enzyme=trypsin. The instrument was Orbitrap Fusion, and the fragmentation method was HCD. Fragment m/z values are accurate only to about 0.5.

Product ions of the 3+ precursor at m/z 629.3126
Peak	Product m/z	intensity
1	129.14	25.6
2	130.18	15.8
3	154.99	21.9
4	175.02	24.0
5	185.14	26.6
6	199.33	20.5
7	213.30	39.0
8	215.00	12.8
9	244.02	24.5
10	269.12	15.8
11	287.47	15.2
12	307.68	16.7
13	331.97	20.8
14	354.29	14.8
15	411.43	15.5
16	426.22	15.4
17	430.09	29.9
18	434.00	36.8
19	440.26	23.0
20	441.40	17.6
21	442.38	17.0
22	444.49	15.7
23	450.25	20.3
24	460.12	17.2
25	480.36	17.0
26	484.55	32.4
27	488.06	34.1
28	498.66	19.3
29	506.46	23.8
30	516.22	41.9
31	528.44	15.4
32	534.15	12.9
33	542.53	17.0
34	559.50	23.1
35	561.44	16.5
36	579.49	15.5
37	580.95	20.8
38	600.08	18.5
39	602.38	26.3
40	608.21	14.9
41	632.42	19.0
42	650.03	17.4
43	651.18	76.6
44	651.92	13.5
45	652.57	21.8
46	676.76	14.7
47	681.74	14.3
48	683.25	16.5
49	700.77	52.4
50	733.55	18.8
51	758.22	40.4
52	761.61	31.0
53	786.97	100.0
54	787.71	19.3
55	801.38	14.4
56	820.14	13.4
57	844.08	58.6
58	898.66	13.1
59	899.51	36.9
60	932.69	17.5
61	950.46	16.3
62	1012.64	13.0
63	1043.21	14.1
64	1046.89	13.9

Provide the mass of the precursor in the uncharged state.
With 1.00728 as the proton mass, (m/z − 1.00728) × 3 = 1884.916 Da.

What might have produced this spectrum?
AGADGDVFAAIHEAMAALR
Assignment confidence: almost certain

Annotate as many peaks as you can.
129.14	b2
175.02	y1
430.09	y4
506.46	y9(2+)
561.44	y5
632.42	y6
651.18	y12(2+)
700.77	y13(2+)
758.22	y14(2+)
761.61	y7
844.08	y16(2+)

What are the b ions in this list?
b2.

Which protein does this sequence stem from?
Uncharacterized protein (KEC54_08730, A0AAX3WJ37), residues 172 to 190 (other genes whose proteins hold it: 1).